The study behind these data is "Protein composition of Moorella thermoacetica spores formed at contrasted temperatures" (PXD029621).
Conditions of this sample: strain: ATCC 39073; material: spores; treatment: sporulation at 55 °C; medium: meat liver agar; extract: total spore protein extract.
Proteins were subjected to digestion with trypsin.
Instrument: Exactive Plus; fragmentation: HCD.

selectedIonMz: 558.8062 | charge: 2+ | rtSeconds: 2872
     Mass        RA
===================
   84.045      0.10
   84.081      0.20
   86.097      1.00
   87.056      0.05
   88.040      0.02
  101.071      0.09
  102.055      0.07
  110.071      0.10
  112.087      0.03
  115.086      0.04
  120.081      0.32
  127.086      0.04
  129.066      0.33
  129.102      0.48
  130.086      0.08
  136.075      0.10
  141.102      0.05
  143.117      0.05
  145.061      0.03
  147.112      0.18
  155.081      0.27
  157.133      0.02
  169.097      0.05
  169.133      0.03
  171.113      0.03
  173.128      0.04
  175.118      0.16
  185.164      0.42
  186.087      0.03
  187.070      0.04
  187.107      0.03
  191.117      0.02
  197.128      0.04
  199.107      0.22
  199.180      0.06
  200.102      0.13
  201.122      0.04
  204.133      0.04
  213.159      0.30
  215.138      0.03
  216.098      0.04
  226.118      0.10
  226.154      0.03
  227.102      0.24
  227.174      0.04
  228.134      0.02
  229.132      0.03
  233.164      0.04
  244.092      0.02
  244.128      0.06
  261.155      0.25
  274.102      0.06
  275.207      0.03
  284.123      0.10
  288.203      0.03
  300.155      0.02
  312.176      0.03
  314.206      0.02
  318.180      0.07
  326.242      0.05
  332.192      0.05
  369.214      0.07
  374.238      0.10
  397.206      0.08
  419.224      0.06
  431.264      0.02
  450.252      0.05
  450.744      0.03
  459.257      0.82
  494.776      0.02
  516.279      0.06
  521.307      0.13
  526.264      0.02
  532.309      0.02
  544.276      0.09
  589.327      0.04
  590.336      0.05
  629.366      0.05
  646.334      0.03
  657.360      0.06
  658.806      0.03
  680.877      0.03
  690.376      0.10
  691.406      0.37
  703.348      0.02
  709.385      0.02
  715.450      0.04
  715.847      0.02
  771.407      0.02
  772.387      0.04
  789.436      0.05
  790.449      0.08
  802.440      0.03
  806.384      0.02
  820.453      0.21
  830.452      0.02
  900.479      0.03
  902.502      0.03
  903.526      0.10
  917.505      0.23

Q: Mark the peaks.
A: 147.112 = y1 +K; 261.155 = y2 +N; 374.238 = y3 +L; 521.307 = y4 +F; 691.406 = y6 +GL; 820.453 = y7 +E; 917.505 = y8 +P; 459.257 = y8²⁺; 494.776 = y9²⁺ +A; 129.066 = b2 +AG; 200.102 = b3 +A; 129.102 = y1-H2O; 130.086 = y1-NH3; 244.128 = y2-NH3; 802.440 = y7-H2O; 900.479 = y8-NH3; 450.252 = y8-H2O²⁺; 450.744 = y8-NH3²⁺; 101.071 = a2; 141.102 = int(AP-CO); 143.117 = int(GL-CO); 169.097 = int(AP); 171.113 = int(GL); 187.070 = int(EG); 199.107 = int(PE-CO); 226.118 = int(GAP); 227.102 = int(PE); 228.134 = int(LN); 284.123 = int(PEG); 300.155 = int(EGL); 318.180 = int(GLF); 397.206 = int(PEGL); 431.264 = int(GLFL); 544.276 = int(PEGLF); 657.360 = int(PEGLFL); 84.045 = immonium E-H2O; 84.081 = immonium K-NH3; 86.097 = immonium L/I; 87.056 = immonium N; 102.055 = immonium E; 120.081 = immonium F

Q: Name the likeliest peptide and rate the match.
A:
  AGAPEGLFLNK (prob. 99%)